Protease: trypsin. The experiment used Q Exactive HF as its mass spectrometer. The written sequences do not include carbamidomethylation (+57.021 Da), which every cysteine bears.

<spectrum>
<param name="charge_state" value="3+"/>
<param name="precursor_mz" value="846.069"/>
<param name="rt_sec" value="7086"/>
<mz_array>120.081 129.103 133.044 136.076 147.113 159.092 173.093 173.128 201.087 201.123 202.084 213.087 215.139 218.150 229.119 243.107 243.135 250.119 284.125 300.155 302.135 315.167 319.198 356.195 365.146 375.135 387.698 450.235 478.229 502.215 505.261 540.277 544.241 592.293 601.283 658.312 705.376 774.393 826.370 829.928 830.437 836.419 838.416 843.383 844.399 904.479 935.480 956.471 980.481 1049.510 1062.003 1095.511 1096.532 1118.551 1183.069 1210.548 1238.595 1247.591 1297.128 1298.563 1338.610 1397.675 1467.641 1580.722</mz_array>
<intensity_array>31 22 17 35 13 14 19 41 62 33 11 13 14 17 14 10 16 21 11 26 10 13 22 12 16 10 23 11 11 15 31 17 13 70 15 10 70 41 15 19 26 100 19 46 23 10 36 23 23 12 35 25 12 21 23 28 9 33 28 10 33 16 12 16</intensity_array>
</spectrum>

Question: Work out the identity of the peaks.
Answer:
147.113	y1+
218.150	y2+
319.198	y3+
505.261	y5+
592.293	y6+
705.376	y7+
836.419	y8+
935.480	y9+
1095.511	y10+
1210.548	y11+
1338.610	y13+
1467.641	y14+
1580.722	y15+
201.087	b2+
300.155	b3+
502.215	b5+
601.283	b6+
658.312	b7+
843.383	b9+
956.471	b10+
129.103	y1-H2O+
201.123	y2-NH3+
838.416	y16-H2O++
1238.595	b13-NH3+
173.093	a2+
215.139	internal LE-CO
229.119	internal EV
243.107	internal GNA
243.135	internal LE
284.125	internal VSD-H2O
302.135	internal VSD
356.195	internal GNAI
375.135	internal DCV
133.044	imm(C(cam))

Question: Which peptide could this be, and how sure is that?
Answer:
- AEVSDVGNAILEGADCVMLSGETAK - 0.99